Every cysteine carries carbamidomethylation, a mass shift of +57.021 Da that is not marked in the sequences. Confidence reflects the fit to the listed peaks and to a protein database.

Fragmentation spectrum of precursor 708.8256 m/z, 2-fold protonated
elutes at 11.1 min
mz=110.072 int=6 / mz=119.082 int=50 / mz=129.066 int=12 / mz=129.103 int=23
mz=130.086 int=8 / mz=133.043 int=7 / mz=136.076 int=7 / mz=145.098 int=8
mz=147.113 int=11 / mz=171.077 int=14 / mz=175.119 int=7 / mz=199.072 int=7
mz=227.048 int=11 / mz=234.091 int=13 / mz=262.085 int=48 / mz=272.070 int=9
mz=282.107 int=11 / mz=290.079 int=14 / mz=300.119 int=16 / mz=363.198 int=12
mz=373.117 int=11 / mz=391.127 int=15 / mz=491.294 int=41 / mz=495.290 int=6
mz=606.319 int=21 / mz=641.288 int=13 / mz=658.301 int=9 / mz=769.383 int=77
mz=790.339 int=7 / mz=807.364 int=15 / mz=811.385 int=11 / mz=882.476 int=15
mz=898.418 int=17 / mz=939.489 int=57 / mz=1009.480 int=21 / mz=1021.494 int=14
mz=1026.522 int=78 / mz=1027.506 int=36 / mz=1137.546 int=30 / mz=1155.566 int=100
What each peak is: 129.103 -> y1-H2O | 130.086 -> y1-NH3 | 133.043 -> C(cam) immonium | 136.076 -> Y immonium | 147.113 -> y1 | 234.091 -> a2 | 262.085 -> b2 | 272.070 -> CE-H2O internal | 290.079 -> CE internal | 373.117 -> b3-H2O | 391.127 -> b3 | 491.294 -> y4 | 606.319 -> y5 | 658.301 -> y11²⁺ | 769.383 -> y6 | 882.476 -> y7 | 939.489 -> y8 | 1026.522 -> y9 | 1137.546 -> y10-H2O | 1155.566 -> y10
Best hit: TCESGIYDTSRK (high)
PTMs: only the fixed ones | Molecular formula: C57H93N17O23S | Calculated mass: 1415.6351 Da | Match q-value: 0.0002 | Protein match: Uncharacterized protein LOC726268 (726268, A0A7M7GA19) | Location: 54-65 | Organism: Apis mellifera | Observed mass: 1415.637 Da | Residues whose order the peaks leave open: T9-R11

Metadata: Species: Apis mellifera. Digested with trypsin. Spectrometer: Q Exactive.